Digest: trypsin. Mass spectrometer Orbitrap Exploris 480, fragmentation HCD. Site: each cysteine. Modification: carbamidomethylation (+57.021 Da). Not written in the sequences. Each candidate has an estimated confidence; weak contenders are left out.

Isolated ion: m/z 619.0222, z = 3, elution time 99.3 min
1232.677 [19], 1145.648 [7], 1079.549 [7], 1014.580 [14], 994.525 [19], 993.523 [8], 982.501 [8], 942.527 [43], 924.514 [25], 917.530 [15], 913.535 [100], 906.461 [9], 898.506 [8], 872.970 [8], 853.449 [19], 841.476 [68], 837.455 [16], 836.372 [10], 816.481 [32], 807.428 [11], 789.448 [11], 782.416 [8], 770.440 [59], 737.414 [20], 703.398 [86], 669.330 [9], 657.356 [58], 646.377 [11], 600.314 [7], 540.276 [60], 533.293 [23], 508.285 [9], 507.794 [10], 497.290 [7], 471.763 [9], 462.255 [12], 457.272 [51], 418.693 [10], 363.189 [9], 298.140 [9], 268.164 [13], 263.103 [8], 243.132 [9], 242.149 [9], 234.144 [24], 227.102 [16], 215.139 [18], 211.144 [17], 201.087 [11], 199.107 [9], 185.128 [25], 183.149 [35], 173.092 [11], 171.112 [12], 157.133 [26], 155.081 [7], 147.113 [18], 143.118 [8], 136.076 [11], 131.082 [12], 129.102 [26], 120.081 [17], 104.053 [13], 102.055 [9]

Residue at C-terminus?
K, lysine.

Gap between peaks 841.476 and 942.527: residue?
The match is threonine (T): gap 101.051, residue mass 101.048.

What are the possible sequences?
KGTALADIATPLGIAVESK 99%

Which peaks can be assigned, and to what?
913.535 is y9, 703.398 is y7, 841.476 is b9, 770.440 is b8, 657.356 is b7, 457.272 is y9++, 942.527 is b10, 183.149 is internal-PL-CO, 816.481 is y8, 129.102 is y1-H2O, 157.133 is internal-AL-CO, 924.514 is b10-H2O, 185.128 is internal-AL, 234.144 is y2, 533.293 is y5, 147.113 is y1, 211.144 is internal-PL, 1014.580 is y10, 268.164 is internal-PLG, 462.255 is y4, 171.112 is internal-LG, 173.092 is y3-H2O++, 646.377 is y6, 507.794 is y10++, 199.107 is internal-TP, 102.055 is immonium E, 471.763 is b10++, 363.189 is y3, 242.149 is internal-GIA, 143.118 is internal-LG-CO

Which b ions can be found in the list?
b7, b8, b9 and b10.

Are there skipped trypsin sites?
The enzyme failed to cut after K1, giving a count of 1.